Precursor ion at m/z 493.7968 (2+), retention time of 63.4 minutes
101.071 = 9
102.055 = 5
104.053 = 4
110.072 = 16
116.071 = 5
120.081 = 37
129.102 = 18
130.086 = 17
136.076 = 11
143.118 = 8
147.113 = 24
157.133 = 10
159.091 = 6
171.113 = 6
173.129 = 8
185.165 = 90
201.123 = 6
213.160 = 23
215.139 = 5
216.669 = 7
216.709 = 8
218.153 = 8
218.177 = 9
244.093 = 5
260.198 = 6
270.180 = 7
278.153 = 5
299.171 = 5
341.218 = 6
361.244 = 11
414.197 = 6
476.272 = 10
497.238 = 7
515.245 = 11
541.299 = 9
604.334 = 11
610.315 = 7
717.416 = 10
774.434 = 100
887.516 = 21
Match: VLGLQDTIK [firm]
Mods: none | Theoretical neutral mass: 985.5808 Da | Precursor mass error: -1.8 ppm | Matched intensity: 68% | Cleavages seen: 8 of 8 | Residues whose order the peaks leave open: none
Fragment annotation:
imm Q 101.071
y1-H2O 129.102
y1-NH3 130.086
int. LG-CO 143.118
y1 147.113
int. LG 171.113
a2 185.165
b2 213.160
int. TI 215.139
int. QD 244.093
y2 260.198
b3 270.180
int. GLQ 299.171
y3 361.244
int. GLQD 414.197
y4 476.272
y5 604.334
y6 717.416
y7 774.434
y8 887.516

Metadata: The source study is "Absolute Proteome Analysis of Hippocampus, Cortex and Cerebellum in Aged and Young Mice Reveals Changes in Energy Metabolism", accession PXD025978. The sample comes from Mus musculus. Experimental condition: strain: C57BL/10J; extract: SDS lysate, MED FASP LysC and trypsin digest. The digesting enzyme was trypsin. Fragmentation: HCD; instrument: Q Exactive HF.